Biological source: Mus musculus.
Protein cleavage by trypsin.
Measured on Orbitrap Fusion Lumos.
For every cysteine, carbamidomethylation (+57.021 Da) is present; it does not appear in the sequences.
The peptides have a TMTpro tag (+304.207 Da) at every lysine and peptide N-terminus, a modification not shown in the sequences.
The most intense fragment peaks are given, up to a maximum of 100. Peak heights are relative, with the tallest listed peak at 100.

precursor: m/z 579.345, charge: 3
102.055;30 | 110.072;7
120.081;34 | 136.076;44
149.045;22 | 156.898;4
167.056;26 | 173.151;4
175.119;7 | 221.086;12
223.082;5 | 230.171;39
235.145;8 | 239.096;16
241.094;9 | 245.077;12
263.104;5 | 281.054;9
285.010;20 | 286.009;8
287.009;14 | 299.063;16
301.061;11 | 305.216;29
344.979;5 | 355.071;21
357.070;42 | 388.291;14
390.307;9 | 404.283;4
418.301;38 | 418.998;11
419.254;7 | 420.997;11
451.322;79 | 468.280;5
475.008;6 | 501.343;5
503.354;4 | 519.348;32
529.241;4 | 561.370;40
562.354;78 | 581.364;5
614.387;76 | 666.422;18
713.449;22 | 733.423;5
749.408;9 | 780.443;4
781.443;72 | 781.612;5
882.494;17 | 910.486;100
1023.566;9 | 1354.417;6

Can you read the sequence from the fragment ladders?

The 3+ precursor ion, m/z 579.345, has neutral mass 1735.013 Da.

y ladder, starting at 19.018 for water plus a proton, read from the C-terminus:
y1 451.322: +432.304 = K(+304.21)
y2 614.387: +163.065 = Y
y3 713.449: +99.062 = V
Going from the last y ion to the whole peptide (MH+): 1022.57 = a gap, left open

Beginning at a proton (1.007), read the b ions from the N-terminus:
b1 418.301: +417.294 = L/I with the terminal +304.21
b2 519.348: +101.047 = T
b3 666.422: +147.074 = F
b4 781.443: +115.021 = D
b5 910.486: +129.043 = E
b6 1023.566: +113.080 = L/I
Remainder from the last b ion to MH+ minus water: 694.44 = a gap, left open

The peptide assignment is LTFDEIVYK, for which the calculated mass is 1735.005 Da. The mass differences alone cannot distinguish L from I.

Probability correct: 0.99
Assigned peaks: 102.055 E immonium, 120.081 F immonium, 136.076 Y immonium, 245.077 int. DE, 263.104 int. FD, 305.216 intact tag, 390.307 a1, 418.301 b1, 451.322 y1, 501.343 b2-H2O, 519.348 b2, 614.387 y2, 666.422 b3, 713.449 y3, 781.443 b4, 882.494 a5, 910.486 b5, 1023.566 b6